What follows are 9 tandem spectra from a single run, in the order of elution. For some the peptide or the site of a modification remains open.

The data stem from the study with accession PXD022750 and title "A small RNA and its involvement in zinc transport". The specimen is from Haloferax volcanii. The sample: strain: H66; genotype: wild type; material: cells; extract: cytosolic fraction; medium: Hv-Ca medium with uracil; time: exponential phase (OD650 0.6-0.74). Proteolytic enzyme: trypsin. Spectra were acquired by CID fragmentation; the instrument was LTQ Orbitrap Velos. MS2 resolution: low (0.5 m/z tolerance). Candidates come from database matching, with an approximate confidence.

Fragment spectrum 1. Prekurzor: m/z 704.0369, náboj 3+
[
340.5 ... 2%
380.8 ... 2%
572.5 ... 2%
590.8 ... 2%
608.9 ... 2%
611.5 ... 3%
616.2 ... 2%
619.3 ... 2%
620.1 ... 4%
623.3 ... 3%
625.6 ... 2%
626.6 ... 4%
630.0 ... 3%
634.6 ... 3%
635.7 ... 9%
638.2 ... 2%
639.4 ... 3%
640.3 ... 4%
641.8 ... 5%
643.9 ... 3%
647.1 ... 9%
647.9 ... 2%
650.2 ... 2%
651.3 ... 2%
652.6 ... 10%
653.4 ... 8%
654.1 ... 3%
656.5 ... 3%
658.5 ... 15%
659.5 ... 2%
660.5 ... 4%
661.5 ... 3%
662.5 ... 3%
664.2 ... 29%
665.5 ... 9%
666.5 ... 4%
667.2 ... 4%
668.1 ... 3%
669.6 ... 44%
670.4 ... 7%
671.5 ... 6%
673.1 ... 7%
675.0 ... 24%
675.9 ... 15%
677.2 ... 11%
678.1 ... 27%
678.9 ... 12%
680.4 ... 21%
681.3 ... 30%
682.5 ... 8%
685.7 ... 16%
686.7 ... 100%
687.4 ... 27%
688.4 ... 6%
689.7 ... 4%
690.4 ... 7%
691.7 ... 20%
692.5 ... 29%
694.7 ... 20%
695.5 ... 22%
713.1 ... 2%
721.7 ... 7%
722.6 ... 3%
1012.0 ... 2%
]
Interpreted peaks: no assignments
Peptide matches: no confident match

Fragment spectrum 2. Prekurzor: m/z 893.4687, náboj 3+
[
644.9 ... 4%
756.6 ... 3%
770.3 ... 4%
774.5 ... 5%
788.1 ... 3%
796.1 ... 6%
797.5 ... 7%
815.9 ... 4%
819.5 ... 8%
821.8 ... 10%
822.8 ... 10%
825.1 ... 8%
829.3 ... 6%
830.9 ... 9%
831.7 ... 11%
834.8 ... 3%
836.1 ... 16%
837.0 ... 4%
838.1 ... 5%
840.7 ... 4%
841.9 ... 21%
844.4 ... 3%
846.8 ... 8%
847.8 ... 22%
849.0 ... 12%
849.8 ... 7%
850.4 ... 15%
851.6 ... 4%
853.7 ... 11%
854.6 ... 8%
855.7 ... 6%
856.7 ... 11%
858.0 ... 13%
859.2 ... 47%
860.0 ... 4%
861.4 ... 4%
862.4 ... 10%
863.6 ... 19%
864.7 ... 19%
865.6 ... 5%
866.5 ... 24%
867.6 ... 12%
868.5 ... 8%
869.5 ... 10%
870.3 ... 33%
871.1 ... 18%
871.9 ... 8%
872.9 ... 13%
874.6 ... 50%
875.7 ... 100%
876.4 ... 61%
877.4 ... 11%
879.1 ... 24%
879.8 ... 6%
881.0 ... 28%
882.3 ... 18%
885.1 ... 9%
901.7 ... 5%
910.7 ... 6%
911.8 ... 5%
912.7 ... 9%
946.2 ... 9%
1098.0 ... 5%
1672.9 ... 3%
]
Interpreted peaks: no assignments
Peptide matches: unidentified

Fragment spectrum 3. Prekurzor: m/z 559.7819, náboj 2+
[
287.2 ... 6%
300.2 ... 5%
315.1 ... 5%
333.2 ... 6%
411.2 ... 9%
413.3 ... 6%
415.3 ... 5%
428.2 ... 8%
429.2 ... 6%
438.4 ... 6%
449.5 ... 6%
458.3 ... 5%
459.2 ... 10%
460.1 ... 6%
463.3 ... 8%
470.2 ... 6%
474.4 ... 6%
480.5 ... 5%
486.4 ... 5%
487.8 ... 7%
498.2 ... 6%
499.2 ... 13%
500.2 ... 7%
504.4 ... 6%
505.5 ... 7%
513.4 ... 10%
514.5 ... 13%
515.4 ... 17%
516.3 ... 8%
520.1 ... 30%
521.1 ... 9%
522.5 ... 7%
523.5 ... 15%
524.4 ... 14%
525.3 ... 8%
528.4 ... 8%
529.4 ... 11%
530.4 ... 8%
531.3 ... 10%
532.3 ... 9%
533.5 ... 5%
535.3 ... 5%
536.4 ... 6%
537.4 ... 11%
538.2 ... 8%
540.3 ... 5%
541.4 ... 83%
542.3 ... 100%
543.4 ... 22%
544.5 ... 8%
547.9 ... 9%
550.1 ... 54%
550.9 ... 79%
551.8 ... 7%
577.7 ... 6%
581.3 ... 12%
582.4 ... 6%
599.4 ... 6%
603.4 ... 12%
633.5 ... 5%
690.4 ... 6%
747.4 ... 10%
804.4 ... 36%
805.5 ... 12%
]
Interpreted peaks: no assignments
Peptide matches: not identified

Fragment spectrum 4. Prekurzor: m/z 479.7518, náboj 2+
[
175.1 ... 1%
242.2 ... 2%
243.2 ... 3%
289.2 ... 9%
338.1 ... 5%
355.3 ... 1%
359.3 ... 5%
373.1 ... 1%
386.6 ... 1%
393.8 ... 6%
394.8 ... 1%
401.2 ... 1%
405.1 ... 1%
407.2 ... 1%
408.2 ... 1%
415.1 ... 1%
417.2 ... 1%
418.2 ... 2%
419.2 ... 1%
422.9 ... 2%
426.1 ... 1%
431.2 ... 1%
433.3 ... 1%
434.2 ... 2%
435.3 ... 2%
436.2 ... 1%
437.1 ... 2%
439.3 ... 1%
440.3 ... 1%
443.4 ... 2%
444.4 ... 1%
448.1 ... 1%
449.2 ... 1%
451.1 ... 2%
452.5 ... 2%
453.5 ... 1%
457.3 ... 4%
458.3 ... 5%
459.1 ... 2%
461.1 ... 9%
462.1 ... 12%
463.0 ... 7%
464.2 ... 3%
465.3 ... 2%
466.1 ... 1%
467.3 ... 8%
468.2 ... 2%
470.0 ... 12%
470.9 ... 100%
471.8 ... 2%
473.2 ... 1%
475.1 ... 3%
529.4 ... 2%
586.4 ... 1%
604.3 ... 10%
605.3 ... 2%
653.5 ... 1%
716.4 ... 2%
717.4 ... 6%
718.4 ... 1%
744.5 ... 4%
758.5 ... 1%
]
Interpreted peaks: y2 = 289.2, b3-NH3 = 338.1, y6++ = 359.3, y3 = 418.2, y4-H2O = 457.3, y4-NH3 = 458.3, y4-NH3 13C = 459.1, b4-NH3 = 467.3, b4-NH3 13C = 468.2, prec-H2O++ = 470.9, y4 = 475.1, y5 = 604.3, y5 13C = 605.3, y6 = 717.4, y6 13C = 718.4
Peptide matches:
- QLLEGENR | 95%
Elemental formula: C39H67N13O15
Mass error: +1.1 ppm
Order not fixed by the main ion series: Q1-L2, N7-R8

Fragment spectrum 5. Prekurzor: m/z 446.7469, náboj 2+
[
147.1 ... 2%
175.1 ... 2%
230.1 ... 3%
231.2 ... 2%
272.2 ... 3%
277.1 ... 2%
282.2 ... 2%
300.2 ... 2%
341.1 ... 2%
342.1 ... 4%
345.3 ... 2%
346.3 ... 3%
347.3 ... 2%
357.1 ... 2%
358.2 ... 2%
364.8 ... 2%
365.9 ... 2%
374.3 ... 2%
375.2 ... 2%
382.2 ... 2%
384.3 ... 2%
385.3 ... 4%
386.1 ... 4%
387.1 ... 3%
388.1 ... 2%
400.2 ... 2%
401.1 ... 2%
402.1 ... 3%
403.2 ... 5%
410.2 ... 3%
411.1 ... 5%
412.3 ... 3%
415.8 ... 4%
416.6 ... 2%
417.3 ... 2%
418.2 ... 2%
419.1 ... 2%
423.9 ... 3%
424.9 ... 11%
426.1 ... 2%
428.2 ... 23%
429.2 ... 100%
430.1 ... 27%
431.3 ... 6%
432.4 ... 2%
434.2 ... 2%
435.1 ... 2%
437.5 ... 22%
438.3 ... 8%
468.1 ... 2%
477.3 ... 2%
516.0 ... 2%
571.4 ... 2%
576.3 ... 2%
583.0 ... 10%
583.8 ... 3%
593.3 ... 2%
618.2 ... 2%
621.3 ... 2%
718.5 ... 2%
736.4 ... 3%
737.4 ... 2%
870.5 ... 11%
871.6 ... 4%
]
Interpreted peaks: b3 = 272.2, b4 = 385.3, prec-H2O++ = 437.5, y5 = 621.3
Peptide matches:
- SSPLFSVR | 40%

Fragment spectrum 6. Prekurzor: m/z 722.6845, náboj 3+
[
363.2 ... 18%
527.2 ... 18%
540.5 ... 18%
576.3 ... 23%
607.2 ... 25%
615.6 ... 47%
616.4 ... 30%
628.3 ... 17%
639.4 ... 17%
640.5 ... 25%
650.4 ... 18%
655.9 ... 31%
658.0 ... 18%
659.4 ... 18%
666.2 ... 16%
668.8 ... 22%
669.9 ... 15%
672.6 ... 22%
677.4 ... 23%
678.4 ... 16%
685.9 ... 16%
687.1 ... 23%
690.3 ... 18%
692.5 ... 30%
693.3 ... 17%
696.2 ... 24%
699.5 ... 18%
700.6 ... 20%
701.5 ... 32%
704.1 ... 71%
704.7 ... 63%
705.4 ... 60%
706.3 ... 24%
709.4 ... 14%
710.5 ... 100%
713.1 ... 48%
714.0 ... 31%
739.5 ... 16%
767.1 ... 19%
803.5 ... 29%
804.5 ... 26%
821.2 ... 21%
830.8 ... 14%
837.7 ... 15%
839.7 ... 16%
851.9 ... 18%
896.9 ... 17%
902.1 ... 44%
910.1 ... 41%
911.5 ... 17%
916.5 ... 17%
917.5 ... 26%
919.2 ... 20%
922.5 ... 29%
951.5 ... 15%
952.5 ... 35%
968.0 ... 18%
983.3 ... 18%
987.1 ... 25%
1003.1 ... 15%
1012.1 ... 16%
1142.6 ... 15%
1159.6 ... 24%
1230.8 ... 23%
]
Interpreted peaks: no assignments
Peptide matches: no reliable match

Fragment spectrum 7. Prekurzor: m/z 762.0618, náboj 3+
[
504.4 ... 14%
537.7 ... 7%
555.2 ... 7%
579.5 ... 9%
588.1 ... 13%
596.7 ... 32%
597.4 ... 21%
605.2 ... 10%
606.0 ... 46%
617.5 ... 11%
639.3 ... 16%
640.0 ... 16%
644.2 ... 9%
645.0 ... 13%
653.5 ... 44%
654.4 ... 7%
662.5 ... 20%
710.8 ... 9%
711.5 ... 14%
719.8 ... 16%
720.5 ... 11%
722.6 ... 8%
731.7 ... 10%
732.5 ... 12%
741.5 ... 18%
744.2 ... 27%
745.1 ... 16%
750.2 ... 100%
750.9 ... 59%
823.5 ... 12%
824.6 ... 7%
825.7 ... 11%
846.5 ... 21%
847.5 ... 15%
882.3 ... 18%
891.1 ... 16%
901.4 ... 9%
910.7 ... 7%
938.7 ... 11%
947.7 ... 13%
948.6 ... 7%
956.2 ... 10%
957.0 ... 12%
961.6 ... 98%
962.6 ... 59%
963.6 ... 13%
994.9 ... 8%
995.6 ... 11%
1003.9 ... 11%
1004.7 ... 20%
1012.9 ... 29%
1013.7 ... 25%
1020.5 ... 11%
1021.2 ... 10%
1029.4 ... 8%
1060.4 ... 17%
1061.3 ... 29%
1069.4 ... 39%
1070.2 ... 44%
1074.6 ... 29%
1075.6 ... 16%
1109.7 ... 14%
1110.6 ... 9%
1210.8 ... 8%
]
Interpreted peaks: no assignments
Peptide matches: no reliable match

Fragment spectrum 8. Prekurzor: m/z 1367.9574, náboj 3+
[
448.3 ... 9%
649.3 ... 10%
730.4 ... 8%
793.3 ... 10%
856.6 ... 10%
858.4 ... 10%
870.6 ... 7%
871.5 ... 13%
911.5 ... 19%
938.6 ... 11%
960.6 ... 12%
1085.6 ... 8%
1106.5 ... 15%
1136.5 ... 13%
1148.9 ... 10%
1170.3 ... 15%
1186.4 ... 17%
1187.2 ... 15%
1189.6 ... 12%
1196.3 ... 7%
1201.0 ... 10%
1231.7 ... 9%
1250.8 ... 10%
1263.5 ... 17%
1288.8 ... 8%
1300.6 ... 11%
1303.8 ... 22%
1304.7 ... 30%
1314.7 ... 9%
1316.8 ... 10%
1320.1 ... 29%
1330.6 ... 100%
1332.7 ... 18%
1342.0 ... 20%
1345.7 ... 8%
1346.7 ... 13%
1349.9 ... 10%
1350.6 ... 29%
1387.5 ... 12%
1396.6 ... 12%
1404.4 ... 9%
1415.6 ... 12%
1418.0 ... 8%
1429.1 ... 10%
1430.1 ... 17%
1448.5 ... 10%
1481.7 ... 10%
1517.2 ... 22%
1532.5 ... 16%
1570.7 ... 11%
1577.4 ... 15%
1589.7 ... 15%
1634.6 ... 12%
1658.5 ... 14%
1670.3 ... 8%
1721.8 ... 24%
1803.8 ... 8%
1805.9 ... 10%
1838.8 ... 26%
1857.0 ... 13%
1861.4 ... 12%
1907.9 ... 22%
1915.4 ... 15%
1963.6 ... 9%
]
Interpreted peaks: no assignments
Peptide matches: not identified

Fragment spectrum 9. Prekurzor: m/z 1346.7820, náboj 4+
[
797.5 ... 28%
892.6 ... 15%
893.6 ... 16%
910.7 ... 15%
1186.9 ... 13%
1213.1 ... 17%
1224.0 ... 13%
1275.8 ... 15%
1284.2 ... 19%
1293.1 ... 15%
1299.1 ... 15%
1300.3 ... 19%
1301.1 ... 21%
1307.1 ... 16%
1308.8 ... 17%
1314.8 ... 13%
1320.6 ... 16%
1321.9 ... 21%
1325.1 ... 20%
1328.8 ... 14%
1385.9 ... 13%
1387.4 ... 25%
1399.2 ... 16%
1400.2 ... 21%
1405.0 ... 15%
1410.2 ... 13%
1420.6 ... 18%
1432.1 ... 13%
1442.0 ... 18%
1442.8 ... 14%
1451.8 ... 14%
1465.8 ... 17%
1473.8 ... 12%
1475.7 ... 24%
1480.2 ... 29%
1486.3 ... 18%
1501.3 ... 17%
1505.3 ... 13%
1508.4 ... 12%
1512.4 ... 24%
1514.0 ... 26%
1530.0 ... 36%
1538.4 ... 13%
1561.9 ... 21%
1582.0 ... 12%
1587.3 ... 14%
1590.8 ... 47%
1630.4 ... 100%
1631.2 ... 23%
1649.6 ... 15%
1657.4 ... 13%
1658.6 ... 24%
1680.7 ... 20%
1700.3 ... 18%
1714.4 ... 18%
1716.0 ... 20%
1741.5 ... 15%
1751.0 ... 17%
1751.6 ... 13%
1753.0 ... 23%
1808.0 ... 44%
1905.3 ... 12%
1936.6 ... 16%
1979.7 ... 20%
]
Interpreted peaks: no assignments
Peptide matches: not identified